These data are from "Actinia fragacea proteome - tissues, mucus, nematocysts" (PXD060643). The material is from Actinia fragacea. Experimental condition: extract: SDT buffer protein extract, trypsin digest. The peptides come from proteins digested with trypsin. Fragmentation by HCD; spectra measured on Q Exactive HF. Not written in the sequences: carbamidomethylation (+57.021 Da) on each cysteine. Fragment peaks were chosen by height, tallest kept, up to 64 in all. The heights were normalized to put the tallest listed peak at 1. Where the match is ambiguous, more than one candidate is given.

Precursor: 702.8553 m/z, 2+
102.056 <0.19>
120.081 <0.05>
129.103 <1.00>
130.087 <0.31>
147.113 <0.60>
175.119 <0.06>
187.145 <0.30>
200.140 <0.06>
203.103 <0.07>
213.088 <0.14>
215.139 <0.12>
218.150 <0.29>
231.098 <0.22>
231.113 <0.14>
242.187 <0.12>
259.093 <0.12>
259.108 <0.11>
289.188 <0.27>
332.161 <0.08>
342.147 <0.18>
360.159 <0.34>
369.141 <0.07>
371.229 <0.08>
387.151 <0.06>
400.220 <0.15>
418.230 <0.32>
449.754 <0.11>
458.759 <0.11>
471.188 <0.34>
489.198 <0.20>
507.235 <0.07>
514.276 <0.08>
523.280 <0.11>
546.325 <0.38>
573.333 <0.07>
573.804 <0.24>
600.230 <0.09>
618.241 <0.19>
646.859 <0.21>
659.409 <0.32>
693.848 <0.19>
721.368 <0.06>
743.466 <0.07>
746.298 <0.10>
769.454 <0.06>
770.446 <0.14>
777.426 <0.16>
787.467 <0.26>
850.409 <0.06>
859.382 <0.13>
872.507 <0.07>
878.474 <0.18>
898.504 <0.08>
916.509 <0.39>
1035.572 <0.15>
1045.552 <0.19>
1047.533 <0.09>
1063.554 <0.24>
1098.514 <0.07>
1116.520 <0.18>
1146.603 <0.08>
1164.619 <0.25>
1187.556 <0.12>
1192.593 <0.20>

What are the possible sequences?
[-17.0265]-QFTEEQLKEAAK (0.99)

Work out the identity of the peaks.
y1 at 147.113; y2 at 218.150; y3 at 289.188; y4 at 418.230; y5 at 546.325; y6 at 659.409; y7 at 787.467; y8 at 916.509; y8²⁺ at 458.759; y9 at 1045.552; y9²⁺ at 523.280; y10 at 1146.603; y10²⁺ at 573.804; b2 at 259.108; b3 at 360.159; b4 at 489.198; b5 at 618.241; b6 at 746.298; b7 at 859.382; b9 at 1116.520; b10 at 1187.556; y1-H2O at 129.103; y1-NH3 at 130.087; y2-H2O at 200.140; y4-H2O at 400.220; y7-H2O at 769.454; y7-NH3 at 770.446; y8-H2O at 898.504; y8-H2O²⁺ at 449.754; y9-H2O²⁺ at 514.276; b3-H2O at 342.147; b4-H2O at 471.188; b5-H2O at 600.230; b9-H2O at 1098.514; a2 at 231.113; a3 at 332.161; p-H2O²⁺ at 693.848; int(TE-CO) at 203.103; int(TE-H2O) at 213.088; int(TE) at 231.098; int(LK) at 242.187; int(EE) at 259.093; int(EEQ-H2O) at 369.141; int(LKE) at 371.229; int(EEQ) at 387.151; immonium E at 102.056; immonium F at 120.081

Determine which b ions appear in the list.
b2, b3, b4, b5, b6, b7, b9 and b10.

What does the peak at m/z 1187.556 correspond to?
m/z 1187.556, ion b10, the first 10 residues (QFTEEQLKEA), charge 1+.

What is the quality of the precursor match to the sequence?
The m/z should be 702.8539 in theory, so the error is +2.0 ppm.

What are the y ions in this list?
y1, y2, y3, y4, y5, y6, y7, y8, y9 and y10.